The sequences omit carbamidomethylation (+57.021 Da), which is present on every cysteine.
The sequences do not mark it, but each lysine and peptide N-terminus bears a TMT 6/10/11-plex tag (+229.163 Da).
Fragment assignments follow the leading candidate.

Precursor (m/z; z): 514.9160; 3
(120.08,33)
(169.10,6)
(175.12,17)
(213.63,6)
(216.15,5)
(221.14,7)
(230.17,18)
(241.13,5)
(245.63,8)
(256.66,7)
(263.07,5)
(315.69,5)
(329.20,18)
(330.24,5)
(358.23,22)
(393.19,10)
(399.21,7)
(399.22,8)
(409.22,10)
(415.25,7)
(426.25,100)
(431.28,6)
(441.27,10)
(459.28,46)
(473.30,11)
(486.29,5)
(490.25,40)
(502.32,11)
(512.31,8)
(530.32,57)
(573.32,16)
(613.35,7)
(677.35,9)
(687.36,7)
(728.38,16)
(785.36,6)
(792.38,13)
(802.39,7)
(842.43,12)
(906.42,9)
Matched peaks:
* 120.08 = imm(F)
* 169.10 = internal PA
* 175.12 = y1+
* 213.63 = y4-CH4SO++
* 230.17 = tag ion
* 245.63 = y4++
* 263.07 = internal M[+15.9949]D
* 329.20 = y3-CH4SO+
* 330.24 = a1+
* 358.23 = b1+
* 393.19 = y3+
* 426.25 = y4-CH4SO+
* 431.28 = a2+
* 441.27 = b2-H2O+
* 459.28 = b2+
* 490.25 = y4+
* 502.32 = a3+
* 512.31 = b3-H2O+
* 530.32 = b3+
* 573.32 = y5-CH4SO+
* 613.35 = b4-CH4SO+
* 677.35 = b4+
* 687.36 = y6-CH4SO+
* 728.38 = b5-CH4SO+
* 792.38 = b5+
* 802.39 = y7-CH4SO+
* 842.43 = b6-CH4SO+
* 906.42 = b6+
Proposed peptides: {"QTAM[+15.9949]DNFPAM[+15.9949]R": "almost certain, 99%"}
PTMs: oxidation on M4 and oxidation on M10
Molecular formula: C61[13C]4H104N17[15N]O21S2
Bonds covered: 9 of 10
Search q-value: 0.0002
Organism: Desulfitobacterium hafniense
Residues whose order the peaks leave open: A9-M10

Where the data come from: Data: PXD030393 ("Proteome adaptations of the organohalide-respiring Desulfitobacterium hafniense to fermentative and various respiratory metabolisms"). Taxon: Desulfitobacterium hafniense DCB-2. Cleaved with trypsin. Measured on Orbitrap Fusion Lumos (HCD).